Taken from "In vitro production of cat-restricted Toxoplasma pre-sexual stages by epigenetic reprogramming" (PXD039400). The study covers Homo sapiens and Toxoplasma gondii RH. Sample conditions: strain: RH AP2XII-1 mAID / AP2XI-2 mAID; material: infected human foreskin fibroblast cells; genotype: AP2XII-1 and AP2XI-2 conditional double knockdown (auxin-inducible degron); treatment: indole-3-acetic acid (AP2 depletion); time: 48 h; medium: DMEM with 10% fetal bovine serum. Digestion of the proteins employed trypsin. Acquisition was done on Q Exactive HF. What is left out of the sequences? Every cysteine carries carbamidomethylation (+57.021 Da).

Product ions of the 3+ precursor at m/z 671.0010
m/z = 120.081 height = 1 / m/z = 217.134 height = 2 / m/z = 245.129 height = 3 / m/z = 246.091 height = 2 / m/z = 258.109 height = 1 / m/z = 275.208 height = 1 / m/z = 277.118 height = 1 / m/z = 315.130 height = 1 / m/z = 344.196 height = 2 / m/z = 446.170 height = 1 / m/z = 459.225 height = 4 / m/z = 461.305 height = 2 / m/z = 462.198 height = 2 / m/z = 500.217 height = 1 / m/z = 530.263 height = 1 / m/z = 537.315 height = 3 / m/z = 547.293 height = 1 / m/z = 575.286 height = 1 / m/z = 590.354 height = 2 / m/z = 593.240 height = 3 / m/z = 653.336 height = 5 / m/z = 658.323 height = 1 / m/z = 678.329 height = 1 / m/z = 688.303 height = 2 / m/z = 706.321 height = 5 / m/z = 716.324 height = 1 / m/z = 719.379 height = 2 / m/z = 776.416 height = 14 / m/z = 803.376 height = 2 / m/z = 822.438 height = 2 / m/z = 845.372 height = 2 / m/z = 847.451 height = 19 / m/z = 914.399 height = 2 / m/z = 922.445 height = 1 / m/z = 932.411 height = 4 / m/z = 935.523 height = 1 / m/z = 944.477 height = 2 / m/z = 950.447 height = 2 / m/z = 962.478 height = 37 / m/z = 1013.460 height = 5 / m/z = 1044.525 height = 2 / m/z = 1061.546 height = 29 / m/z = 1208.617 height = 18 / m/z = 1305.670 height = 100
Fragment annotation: 120.081 is imm F | 217.134 is internal PF-CO | 245.129 is internal PF | 246.091 is b3 | 258.109 is internal GAE | 275.208 is y2 | 277.118 is internal EF | 315.130 is internal GGAE | 344.196 is internal PFV | 446.170 is b5 | 459.225 is internal PFVD | 461.305 is y4 | 530.263 is internal PFVDA | 590.354 is y5 | 593.240 is b6 | 653.336 is y12 2+ | 678.329 is a7 | 706.321 is b7 | 776.416 is y7 | 803.376 is b8 | 847.451 is y8 | 922.445 is a9 | 944.477 is y9-H2O | 950.447 is b9 | 962.478 is y9 | 1044.525 is y10-NH3 | 1061.546 is y10 | 1208.617 is y11 | 1305.670 is y12
Leading candidate: MGGAEFLPFVDAGEESVKK
Confidence: 0.99
Competing matches: n/a
Calculated monoisotopic mass: 2009.9768 Da | Mass error: +2.2 ppm | Explained intensity: 90% | Neutral mass: 2009.981 Da | Peptide ends: one end was not made by the enzyme | Residues the ladder does not order: M1-G3, A4-E5, G13-E14, S16-V17